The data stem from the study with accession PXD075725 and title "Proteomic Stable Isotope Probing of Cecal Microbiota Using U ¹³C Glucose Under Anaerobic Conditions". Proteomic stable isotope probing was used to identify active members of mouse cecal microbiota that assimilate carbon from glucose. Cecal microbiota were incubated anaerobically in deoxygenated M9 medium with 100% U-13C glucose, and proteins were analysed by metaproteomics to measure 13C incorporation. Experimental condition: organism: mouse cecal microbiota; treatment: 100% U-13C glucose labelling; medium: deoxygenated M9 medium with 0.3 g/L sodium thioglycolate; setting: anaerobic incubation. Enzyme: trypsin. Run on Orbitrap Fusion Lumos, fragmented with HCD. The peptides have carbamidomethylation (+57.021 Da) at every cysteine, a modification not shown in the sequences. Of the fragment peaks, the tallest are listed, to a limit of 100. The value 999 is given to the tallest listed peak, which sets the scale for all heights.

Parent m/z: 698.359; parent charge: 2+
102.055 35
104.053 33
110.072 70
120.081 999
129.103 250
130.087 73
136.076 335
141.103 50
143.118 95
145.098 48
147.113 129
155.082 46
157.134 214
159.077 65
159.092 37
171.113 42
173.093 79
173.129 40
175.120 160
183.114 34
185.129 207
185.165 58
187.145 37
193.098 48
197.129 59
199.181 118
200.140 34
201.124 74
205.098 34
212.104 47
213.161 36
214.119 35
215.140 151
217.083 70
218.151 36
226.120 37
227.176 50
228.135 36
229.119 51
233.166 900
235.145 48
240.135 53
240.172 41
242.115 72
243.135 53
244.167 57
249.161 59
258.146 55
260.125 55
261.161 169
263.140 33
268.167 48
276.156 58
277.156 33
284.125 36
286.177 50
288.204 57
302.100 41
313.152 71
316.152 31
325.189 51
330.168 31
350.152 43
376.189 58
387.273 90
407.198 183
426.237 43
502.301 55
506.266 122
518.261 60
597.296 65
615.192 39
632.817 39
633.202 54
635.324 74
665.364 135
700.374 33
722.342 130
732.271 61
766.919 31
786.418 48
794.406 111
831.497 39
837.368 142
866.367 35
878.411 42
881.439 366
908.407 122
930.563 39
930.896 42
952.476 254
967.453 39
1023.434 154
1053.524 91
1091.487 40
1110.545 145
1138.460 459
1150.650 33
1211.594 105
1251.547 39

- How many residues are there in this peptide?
  The peptide is 13 residues long.

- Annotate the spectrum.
  y(1)	175.120
y(2)	288.204
y(3)	387.273
y(4)	502.301
y(5)	665.364
y(6)	794.406
y(7)	881.439
y(8)	952.476
y(9)	1053.524
y(10)	1110.545
y(11)	1211.594
b(2)	185.129
b(3)	286.177
y(9)-H2O++	518.261
y(11)-H2O++	597.296
y(12)-H2O++	632.817
b(3)-H2O	268.167
b(4)-H2O	325.189
b(5)-H2O	426.237
a(2)	157.134
int. TGT-H2O	242.115
int. TGT	260.125
imm(E)	102.055
imm(Y)	136.076

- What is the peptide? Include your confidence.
  LATGTASEYDVLR
Confidence: confident, 99%
Not ruled out: none

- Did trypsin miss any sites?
  No, none.